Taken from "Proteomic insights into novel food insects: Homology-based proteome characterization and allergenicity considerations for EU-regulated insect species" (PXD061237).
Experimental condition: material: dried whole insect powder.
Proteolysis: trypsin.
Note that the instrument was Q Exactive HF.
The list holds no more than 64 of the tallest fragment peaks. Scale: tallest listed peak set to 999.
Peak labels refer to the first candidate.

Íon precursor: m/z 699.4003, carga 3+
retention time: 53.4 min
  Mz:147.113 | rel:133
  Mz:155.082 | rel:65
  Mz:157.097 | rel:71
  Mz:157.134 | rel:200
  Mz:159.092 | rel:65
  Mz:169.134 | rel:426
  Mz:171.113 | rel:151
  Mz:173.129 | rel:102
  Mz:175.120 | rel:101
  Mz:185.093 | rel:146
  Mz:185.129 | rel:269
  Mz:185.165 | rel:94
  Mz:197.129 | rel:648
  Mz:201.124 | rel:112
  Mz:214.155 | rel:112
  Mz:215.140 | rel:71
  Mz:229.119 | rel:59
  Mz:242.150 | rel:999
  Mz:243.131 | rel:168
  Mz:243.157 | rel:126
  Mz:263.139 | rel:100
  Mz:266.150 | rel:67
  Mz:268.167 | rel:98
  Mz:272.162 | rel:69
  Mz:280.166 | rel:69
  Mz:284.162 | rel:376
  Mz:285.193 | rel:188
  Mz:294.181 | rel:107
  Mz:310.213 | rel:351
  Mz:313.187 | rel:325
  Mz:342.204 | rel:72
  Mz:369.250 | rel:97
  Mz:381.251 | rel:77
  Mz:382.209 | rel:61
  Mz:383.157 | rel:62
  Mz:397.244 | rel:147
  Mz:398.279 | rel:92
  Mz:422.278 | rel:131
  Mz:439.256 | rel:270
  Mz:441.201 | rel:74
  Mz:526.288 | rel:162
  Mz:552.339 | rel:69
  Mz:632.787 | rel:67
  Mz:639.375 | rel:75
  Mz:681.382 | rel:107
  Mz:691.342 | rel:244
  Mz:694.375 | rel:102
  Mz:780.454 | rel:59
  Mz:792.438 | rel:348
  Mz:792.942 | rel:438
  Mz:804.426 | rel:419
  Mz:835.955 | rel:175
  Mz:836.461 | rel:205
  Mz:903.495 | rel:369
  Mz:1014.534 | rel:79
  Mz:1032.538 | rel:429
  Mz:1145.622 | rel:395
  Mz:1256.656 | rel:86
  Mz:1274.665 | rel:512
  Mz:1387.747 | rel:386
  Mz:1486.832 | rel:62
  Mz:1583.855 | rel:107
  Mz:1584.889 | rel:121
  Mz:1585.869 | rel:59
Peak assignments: 147.113 [y1] | 294.181 [y2] | 422.278 [y3] | 691.342 [y6] | 804.426 [y7] | 903.495 [y8] | 1032.538 [y9] | 1145.622 [y10] | 1274.665 [y11] | 1387.747 [y12] | 694.375 [y12++] | 792.438 [y14++] | 835.955 [y15++] | 242.150 [b3] | 313.187 [b4] | 1014.534 [y9-H2O] | 1256.656 [y11-H2O] | 214.155 [a3] | 285.193 [a4] | 157.097 [int. SP-CO] | 157.134 [int. LA-CO] | 169.134 [int. PV-CO] | 171.113 [int. GL] | 173.129 [int. LS-CO] | 185.093 [int. SP] | 185.129 [int. LA] | 197.129 [int. PV] | 201.124 [int. LS] | 229.119 [int. EV] | 266.150 [int. SPV-H2O] | 272.162 [int. ALS] | 284.162 [int. SPV] | 310.213 [int. PVI] | 342.204 [int. VIE] | 383.157 [int. LD(-h2o)GD] | 397.244 [int. LSPV] | 439.256 [int. PVIE] | 552.339 [int. PVIEL] | 681.382 [int. PVIELE] | 792.942 [y14++ M+1] | 836.461 [y15++ M+1]
Shortlist:
- AGLALSPVIELEVLD(-h2o)GDKFK: 0.45
- AGLALSPVIELEVLDGD(-h2o)KFK: 0.45
From protein: Fatty acid-binding protein, muscle (P41509)
Protein positions: 34-53